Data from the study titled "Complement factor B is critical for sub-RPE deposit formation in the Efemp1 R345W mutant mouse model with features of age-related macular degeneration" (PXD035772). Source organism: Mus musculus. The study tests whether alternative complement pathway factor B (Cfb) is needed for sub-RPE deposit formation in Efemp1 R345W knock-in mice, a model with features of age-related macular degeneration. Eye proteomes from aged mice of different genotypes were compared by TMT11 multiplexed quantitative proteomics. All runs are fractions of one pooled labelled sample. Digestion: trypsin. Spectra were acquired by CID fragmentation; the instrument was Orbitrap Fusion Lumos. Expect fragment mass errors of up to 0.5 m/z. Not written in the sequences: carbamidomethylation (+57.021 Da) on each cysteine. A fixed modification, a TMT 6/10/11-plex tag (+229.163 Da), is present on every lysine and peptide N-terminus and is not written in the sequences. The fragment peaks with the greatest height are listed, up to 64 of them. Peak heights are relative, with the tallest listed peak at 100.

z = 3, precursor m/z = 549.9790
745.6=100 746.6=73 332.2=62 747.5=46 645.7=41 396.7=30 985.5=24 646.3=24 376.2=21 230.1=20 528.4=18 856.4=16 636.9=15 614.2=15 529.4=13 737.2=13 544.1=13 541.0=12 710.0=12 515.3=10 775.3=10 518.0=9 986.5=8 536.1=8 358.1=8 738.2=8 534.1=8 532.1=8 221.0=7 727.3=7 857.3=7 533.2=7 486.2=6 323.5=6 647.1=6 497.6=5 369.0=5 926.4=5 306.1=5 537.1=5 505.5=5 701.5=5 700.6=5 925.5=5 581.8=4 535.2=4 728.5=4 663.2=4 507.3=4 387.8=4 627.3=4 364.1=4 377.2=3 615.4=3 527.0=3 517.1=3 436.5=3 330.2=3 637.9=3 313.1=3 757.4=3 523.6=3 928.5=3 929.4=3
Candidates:
1. QQQLEEMRK | secure, 99%
Modifications: only the fixed ones
Chemical formula: C64[13C]8H124N18[15N]2O21S
Monoisotopic mass: 1646.9180 Da
Intensity explained: 40%
Backbone bonds with an ion: 7 of 8
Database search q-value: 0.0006
Protein match: Afadin (Afdn, Q9QZQ1)
Protein positions: 1611-1619
Taxon: Mus musculus
Peak annotations: y3^2 = 332.2, y8^2 = 645.7, y4^2 = 396.7, b6 = 985.5, y1 = 376.2, b5 = 856.4, b8^2 or y8-H2O^2 = 636.9, b3 = 614.2, precursor-H2O^3 = 544.1, y2-NH3 = 515.3, y4-NH3 = 775.3, y6^2 = 518.0, b6+i = 986.5, b1 = 358.1, b4 = 727.3, b5+i = 857.3, b2 = 486.2, y7^2 = 581.8, b4+i = 728.5, b4^2 = 364.1, y1+i = 377.2, b3+i = 615.4, a1 = 330.2